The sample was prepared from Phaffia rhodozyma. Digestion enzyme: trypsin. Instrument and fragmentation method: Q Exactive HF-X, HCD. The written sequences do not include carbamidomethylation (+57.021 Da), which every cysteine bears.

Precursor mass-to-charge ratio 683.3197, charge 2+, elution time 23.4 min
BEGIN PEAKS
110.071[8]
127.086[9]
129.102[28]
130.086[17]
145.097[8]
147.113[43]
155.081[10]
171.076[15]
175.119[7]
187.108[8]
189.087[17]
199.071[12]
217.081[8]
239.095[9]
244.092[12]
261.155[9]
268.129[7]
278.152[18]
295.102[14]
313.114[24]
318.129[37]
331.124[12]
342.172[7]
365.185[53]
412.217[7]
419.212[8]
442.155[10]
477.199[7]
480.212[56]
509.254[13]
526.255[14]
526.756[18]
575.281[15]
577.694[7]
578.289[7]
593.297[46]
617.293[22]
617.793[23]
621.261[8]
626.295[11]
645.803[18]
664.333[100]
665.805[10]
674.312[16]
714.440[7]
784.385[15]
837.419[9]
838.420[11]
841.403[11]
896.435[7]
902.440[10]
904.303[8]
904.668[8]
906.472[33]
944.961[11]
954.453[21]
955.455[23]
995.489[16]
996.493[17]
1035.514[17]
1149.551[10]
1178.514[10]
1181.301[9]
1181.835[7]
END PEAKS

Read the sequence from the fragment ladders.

The neutral mass of the precursor (m/z 683.3197, 2+) is 1364.625 Da.

y series from the C-terminal end, starting value H2O + H+ (19.018):
y1 147.113: +128.095 = K
y2 278.152: +131.039 = M
y3 365.185: +87.033 = S
y4 480.212: +115.027 = D
y5 593.297: +113.085 = L/I
y6 664.333: +71.036 = A
y ion 906.472: +242.139 = a gap that could be E + L/I, or K + N
y ion 1035.514: +129.042 = E
y ion 1149.551: +114.037 = N
Subtracting the last y ion from MH+: 216.08 = a gap that could be D + T, or E + S

The b-ion series, read from the N-terminus, with a start of 1.007 (one proton):
b2 217.081: +216.074 = a gap that could be D + T, or E + S
b3 331.124: +114.043 = N

That gives {216.074}NE{242.139}ALDSMK; these steps do not settle the rest. L is written for L/I.

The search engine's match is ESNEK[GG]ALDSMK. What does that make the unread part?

216.074 Da is ES, whose residues add up to 216.075.
242.139 Da is K[GG], whose residues add up to 242.138.
Total: 1364.624 Da calculated, 1364.625 Da from the precursor.

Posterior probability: 0.99
Peaks accounted for: 147.113 -> y1+; 278.152 -> y2+; 365.185 -> y3+; 480.212 -> y4+; 593.297 -> y5+; 664.333 -> y6+; 906.472 -> y7+; 1035.514 -> y8+; 1149.551 -> y9+; 575.281 -> y9++; 217.081 -> b2+; 331.124 -> b3+; 129.102 -> y1-H2O+; 130.086 -> y1-NH3+; 509.254 -> y8-H2O++; 199.071 -> b2-H2O+; 313.114 -> b3-H2O+; 442.155 -> b4-H2O+; 189.087 -> a2+; 674.312 -> p-H2O++; 244.092 -> int(NE)